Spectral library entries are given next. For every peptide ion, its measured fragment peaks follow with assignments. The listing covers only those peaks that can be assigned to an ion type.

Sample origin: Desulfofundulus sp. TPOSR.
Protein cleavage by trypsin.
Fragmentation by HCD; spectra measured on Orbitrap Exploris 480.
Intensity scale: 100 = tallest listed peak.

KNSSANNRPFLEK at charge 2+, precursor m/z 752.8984
101.108/6 a1 | 129.103/42 y1-H2O | 147.113/7 y1 | 226.119/10 b2-NH3 | 243.147/12 b2
258.147/6 y2-H2O | 276.155/11 y2 | 330.177/9 b3 | 615.325/19 b11++ | 631.825/8 y11++
633.364/11 y5 | 671.338/9 b12-NH3++ | 679.844/39 b12++ | 688.849/74 y12++ | 743.897/34 precursor-H2O++
744.388/100 precursor-NH3++ | 855.424/6 b8-NH3 | 872.443/12 b8 | 1017.546/11 y8 | 1088.583/14 y9
1116.551/7 b10 | 1175.622/17 y10 | 1229.649/11 b11 | 1262.656/41 y11 | 1358.690/15 b12
1376.700/36 y12
Confidence: high, 99%

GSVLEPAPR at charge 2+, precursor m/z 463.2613
175.120/5 y1 | 185.164/5 internal VL-CO | 213.162/4 internal VL | 215.141/3 internal LE-CO | 220.634/4 y4++
226.119/28 b3-H2O | 243.135/5 internal LE | 244.130/17 b3 | 255.146/10 y2-NH3 | 272.173/7 y2
329.219/3 a4 | 343.208/3 y3 | 357.210/3 b4 | 423.234/4 y4-NH3 | 440.263/100 y4
551.292/5 y5-H2O | 552.281/2 y5-NH3 | 569.305/30 y5 | 682.390/44 y6 | 781.461/4 y7
Confidence: high, 99%

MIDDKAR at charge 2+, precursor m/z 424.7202
104.053/24 imm(M) | 112.088/3 imm(R-NH3) | 129.115/4 imm(R) | 157.110/4 y1-H2O | 158.094/9 y1-NH3
175.120/25 y1 | 217.138/59 a2 | 245.137/5 b2 | 246.157/5 y2 | 302.658/9 y5++
359.201/19 y6++ | 374.254/12 y3 | 415.720/4 precursor-H2O++ | 489.278/15 y4 | 587.280/5 y5-NH3
604.308/100 y5 | 717.391/26 y6
Confidence: high, 99%

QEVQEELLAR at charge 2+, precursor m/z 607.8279
101.071/22 a1 | 102.055/4 imm(E) | 175.120/25 y1 | 228.135/12 internal VQ | 230.115/18 a2
240.100/23 b2-H2O | 241.083/12 b2-NH3 | 246.157/23 y2 | 258.110/32 b2 | 339.168/11 b3-H2O
340.152/14 b3-NH3 | 357.179/15 b3 | 359.241/17 y3 | 387.153/4 internal QEE | 420.735/15 y7-H2O++
429.740/6 y7++ | 467.232/4 b4-H2O | 472.327/20 y4 | 479.273/4 y8++ | 596.271/4 b5-H2O
598.819/100 precursor-H2O++ | 599.320/100 precursor-H2O++ isotope | 601.369/33 y5 | 712.401/7 y6-H2O | 730.413/57 y6
838.406/5 b7-H2O | 840.461/9 y7-H2O | 841.448/26 y7-NH3 | 858.473/58 y7 | 957.545/57 y8
1086.586/11 y9
Confidence: high, 99%

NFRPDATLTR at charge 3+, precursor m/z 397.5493
120.081/20 imm(F) | 158.094/6 y1-NH3 | 175.120/34 y1 | 187.145/11 internal TL-CO | 195.130/8 y3++
213.088/6 internal PD | 215.140/5 internal TL | 234.123/14 a2 | 245.654/6 y4++ | 259.142/8 y2-NH3
276.168/85 y2 | 369.192/6 internal RPD | 378.206/6 y7-H2O++ | 387.211/10 y7++ | 389.253/100 y3
456.258/7 y8-H2O++ | 456.747/6 y8-NH3++ | 465.262/42 y8++ | 490.300/41 y4 | 529.796/10 y9-H2O++
538.798/70 y9++ | 561.339/21 y5 | 613.275/13 b5-NH3 | 630.300/21 b5 | 676.366/11 y6
684.310/7 b6-NH3 | 701.340/10 b6 | 773.418/25 y7
Confidence: high, 99%